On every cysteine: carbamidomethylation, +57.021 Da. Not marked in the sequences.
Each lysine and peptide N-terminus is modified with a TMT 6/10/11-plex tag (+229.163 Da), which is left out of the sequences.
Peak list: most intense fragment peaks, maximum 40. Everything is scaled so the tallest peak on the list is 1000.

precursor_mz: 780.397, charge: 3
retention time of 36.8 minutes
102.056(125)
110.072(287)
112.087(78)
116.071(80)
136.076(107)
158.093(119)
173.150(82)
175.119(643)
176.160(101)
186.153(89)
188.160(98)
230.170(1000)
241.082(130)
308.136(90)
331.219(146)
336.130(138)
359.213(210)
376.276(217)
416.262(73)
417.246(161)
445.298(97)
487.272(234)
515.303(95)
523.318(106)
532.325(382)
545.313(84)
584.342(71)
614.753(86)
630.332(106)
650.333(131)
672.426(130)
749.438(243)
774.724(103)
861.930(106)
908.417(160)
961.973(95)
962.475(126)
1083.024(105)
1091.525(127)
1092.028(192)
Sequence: EQYEEEQEAKAELQ(deam)R
Estimated confidence: 95%
Modifications: deamidation on Q14
Share of listed intensity explained: 56%
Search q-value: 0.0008
Observed mass: 2338.169 Da
Interpreted peaks: 102.056 = immonium E | 112.087 = immonium R-NH3 | 136.076 = immonium Y | 158.093 = y1-NH3 | 175.119 = y1 | 230.170 = intact tag | 331.219 = a1 | 359.213 = b1 | 417.246 = y3 | 487.272 = b2 | 523.318 = y7^2+ | 650.333 = b3 | 774.724 = precursor-NH3^3+ | 861.930 = b10^2+ | 908.417 = b5 | 961.973 = b12^2+ | 962.475 = b12^2+ isotope | 1083.024 = b14^2+

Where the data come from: The biological material was derived from Mus musculus. Recorded for this sample: strain: C57BL/6 background; material: tibialis anterior muscle; health: mixed: healthy and Duchenne muscular dystrophy models; multiplexed genotypes: wild type, mdx, mdx52 (3 mice each); fraction: IEF fraction 26. Proteins were digested with trypsin. Which instrument and fragmentation? Q Exactive and HCD.